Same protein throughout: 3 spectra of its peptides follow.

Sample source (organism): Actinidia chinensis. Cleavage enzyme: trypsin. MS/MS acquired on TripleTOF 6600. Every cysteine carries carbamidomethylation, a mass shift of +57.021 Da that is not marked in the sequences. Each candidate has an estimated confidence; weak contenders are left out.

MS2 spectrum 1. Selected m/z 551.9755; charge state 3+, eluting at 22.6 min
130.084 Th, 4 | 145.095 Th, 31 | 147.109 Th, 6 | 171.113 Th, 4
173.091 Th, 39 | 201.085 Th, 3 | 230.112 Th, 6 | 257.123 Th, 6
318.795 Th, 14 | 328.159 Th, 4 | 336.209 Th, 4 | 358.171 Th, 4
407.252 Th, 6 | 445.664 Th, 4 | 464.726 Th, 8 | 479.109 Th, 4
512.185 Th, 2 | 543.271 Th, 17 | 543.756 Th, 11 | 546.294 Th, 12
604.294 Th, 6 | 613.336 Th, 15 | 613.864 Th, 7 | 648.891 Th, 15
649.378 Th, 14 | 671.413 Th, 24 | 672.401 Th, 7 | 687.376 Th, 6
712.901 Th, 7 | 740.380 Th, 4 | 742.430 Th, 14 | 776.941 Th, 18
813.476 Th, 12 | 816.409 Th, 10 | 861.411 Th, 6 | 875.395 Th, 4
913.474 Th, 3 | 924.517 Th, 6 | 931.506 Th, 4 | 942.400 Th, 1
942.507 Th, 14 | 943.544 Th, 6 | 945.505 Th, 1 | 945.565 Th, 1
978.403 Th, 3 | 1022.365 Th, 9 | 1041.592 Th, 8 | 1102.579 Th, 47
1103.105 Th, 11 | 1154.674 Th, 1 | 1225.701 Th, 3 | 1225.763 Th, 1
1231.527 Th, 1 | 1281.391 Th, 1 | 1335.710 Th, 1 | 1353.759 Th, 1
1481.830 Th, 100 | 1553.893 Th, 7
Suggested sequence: TAGQAALVEAAPAKVEK
Conf.: almost certain
Ion assignments: 130.084 y1-NH3; 145.095 a2; 173.091 b2; 201.085 int(EA); 230.112 b3; 257.123 int(AGQ); 328.159 int(AGQA); 336.209 y6++; 358.171 b4; 407.252 y8++; 546.294 precursor-NH3+++; 613.336 b7; 648.891 y13++; 671.413 y6; 712.901 y14++; 776.941 y16++; 813.476 y8; 924.517 y9-H2O; 942.507 y9; 1041.592 y10; 1154.674 y11; 1225.701 y12; 1481.830 y15

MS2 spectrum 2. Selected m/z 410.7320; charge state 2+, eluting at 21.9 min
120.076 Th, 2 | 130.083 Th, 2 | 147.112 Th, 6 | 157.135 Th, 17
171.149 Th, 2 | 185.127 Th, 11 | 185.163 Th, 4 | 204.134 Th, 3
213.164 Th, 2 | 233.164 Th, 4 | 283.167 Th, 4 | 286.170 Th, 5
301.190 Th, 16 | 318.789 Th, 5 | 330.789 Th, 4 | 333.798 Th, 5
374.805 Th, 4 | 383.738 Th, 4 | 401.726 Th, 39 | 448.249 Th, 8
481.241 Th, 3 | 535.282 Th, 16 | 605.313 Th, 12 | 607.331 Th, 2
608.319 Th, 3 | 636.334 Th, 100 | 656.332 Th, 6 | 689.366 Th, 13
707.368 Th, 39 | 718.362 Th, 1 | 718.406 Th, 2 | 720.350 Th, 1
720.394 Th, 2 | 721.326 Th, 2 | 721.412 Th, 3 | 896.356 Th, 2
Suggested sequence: LATSFPGK
Conf.: almost certain
Ion assignments: 130.083 y1-NH3; 147.112 y1; 157.135 a2; 185.127 b2; 204.134 y2; 286.170 b3; 301.190 y3; 401.726 precursor-H2O++; 448.249 y4; 535.282 y5; 636.334 y6; 656.332 b7-H2O; 689.366 y7-H2O; 707.368 y7

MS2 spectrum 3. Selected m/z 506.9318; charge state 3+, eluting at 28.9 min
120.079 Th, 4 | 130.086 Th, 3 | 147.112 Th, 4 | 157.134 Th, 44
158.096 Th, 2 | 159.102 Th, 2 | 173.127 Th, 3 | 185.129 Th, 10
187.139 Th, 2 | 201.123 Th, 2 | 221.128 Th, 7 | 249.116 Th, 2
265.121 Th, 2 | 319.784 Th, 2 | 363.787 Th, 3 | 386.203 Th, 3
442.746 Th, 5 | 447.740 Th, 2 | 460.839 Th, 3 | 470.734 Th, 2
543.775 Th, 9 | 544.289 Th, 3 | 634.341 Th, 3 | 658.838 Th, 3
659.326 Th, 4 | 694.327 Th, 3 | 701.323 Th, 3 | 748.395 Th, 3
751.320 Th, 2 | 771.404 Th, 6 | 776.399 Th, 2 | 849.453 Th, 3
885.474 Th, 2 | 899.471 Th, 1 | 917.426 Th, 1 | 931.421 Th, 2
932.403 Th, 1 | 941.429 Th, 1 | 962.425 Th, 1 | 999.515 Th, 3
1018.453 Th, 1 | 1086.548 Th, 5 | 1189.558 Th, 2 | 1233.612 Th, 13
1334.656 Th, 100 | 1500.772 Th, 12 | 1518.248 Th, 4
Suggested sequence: AITFSDLHTESGLK
Conf.: almost certain
Ion assignments: 120.079 Imm-F; 130.086 y1-NH3; 147.112 y1; 157.134 a2; 185.129 b2; 386.203 y7++; 442.746 y8++; 543.775 y10++; 634.341 y6; 658.838 y12-H2O++; 659.326 y12-NH3++; 748.395 b7; 771.404 y7; 999.515 y9; 1086.548 y10; 1233.612 y11; 1334.656 y12

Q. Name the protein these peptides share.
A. Elongation factor 1-beta 2 like (CEY00_Acc26179, A0A2R6PQZ0).

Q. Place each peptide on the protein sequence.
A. AITFSDLHTESGLK (2-15), LATSFPGK (66-73), TAGQAALVEAAPAKVEK (79-95).

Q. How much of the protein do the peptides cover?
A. The covered part amounts to 39 of 226 residues (17%).